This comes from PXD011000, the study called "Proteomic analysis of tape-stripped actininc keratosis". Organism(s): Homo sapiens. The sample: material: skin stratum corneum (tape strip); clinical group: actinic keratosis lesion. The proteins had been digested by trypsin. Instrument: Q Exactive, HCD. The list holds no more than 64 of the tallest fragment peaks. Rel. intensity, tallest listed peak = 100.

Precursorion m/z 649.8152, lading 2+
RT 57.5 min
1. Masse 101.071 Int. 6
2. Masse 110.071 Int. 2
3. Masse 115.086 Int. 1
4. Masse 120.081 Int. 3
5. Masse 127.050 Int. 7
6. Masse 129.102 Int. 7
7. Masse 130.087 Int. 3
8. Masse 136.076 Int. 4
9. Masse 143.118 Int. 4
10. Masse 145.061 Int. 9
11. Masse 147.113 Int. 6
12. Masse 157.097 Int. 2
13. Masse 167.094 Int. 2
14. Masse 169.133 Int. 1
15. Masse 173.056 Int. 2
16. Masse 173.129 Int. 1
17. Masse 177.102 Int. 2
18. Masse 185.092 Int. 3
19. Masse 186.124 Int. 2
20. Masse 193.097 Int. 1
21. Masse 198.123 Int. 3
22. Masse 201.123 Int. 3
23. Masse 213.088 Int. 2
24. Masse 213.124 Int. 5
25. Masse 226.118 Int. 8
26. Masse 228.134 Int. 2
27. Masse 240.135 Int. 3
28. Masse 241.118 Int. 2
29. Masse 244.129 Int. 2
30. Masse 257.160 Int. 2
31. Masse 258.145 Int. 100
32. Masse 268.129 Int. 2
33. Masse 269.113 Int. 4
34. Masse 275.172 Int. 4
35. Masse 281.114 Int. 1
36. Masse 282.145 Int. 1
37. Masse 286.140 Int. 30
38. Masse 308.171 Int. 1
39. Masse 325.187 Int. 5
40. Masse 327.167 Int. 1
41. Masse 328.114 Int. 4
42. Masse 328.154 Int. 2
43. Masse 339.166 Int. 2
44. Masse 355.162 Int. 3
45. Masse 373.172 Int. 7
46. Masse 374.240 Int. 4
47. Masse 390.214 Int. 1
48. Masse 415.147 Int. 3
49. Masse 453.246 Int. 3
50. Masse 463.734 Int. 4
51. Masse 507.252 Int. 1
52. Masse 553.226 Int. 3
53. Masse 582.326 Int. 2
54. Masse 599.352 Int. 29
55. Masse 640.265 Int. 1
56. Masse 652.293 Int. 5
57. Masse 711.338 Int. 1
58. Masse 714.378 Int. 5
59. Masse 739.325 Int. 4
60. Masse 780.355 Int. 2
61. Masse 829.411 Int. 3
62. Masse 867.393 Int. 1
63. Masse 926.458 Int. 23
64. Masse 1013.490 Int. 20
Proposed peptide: (cam)-DLSPDDPQVQK (0.75); alternatively D(cam)LSPDDPQVQK (0.10); alternatively other (0.15)
Protein: Cystatin-M (CST6, Q15828) | Protein positions: 40-50 | Taxon: Homo sapiens | Neutral mass: 1297.616 Da
Fragment ions under the best match:
| m/z | ion |
|---|---|
| 147.113 | y1 |
| 275.172 | y2 |
| 374.240 | y3 |
| 599.352 | y5 |
| 714.378 | y6 |
| 829.411 | y7 |
| 926.458 | y8 |
| 463.734 | y8++ |
| 1013.490 | y9 |
| 507.252 | y9++ |
| 173.056 | b1 |
| 286.140 | b2 |
| 373.172 | b3 |
| 129.102 | y1-H2O |
| 130.087 | y1-NH3 |
| 257.160 | y2-H2O |
| 582.326 | y5-NH3 |
| 268.129 | b2-H2O |
| 355.162 | b3-H2O |
| 145.061 | a1 |
| 258.145 | a2 |
| 157.097 | int SP-CO |
| 173.129 | int LS-CO |
| 185.092 | int SP |
| 198.123 | int PQ-CO |
| 201.123 | int LS |
| 213.088 | int PD |
| 226.118 | int PQ |
| 228.134 | int QV |
| 325.187 | int PQV |
| 328.114 | int PDD |
| 415.147 | int SPDD |
| 453.246 | int PQVQ |
| 553.226 | int PDDPQ |
| 652.293 | int PDDPQV |
| 101.071 | imm Q |